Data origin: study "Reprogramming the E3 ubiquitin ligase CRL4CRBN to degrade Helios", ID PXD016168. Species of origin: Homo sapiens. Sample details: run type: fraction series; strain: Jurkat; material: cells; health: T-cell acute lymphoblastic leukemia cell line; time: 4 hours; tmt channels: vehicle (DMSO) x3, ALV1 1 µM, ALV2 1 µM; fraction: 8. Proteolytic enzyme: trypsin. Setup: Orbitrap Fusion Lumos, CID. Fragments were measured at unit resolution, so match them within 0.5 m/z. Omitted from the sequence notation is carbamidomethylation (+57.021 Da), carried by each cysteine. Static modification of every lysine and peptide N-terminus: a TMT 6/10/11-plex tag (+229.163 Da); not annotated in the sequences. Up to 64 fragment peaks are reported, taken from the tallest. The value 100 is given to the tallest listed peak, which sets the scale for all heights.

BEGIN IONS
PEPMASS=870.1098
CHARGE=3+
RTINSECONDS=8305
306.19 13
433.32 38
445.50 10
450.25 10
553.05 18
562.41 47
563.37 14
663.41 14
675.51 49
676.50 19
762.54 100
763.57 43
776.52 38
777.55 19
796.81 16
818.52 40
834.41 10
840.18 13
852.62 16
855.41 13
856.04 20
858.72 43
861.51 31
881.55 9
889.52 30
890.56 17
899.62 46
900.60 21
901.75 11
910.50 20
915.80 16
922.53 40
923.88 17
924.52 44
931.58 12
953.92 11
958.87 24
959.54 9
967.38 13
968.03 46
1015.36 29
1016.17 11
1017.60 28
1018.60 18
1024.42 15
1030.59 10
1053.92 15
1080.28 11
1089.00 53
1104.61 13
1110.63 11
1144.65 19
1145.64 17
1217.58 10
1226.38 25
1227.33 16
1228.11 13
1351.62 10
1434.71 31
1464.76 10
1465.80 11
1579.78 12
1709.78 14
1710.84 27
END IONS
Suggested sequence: CICILQSSCINMHSIEGK
Probability: 99%
Could also be: none
Modifications: only the fixed ones
Chemical formula: C103[13C]8H188N28[15N]2O33S4
Theoretical neutral mass: 2607.3047 Da
Precursor mass error: +1.1 ppm
Share of listed intensity explained: 58%
Cleavages seen: 14 of 17
Observed mass: 2607.308 Da
Order not fixed by the main ion series: C1-I2, S8-C9, G17-K18
Peak identities: {"y2": 433.32, "y3": 562.41, "y4": 675.51, "y5": 762.54, "y6": 899.62, "y6++": 450.25, "y7": 1030.59, "y8": 1144.65, "y12++": 796.81, "y16++": 1053.92, "b3": 663.41, "b4": 776.52, "b5": 889.52, "b5++": 445.50, "b6": 1017.60, "b7": 1104.61, "b7++": 553.05, "b9": 1351.62, "b10": 1464.76, "b12": 1709.78, "b12++": 855.41, "b13++": 923.88, "b14++": 967.38, "b15++": 1024.42, "b16++": 1089.00, "y6-H2O": 881.55, "a5": 861.51, "y3 isotope": 563.37, "y5 isotope": 763.57, "b4 isotope": 777.55, "b5 isotope": 890.56, "y6 isotope": 900.60, "b6 isotope": 1018.60, "y8 isotope": 1145.64, "b10 isotope": 1465.80}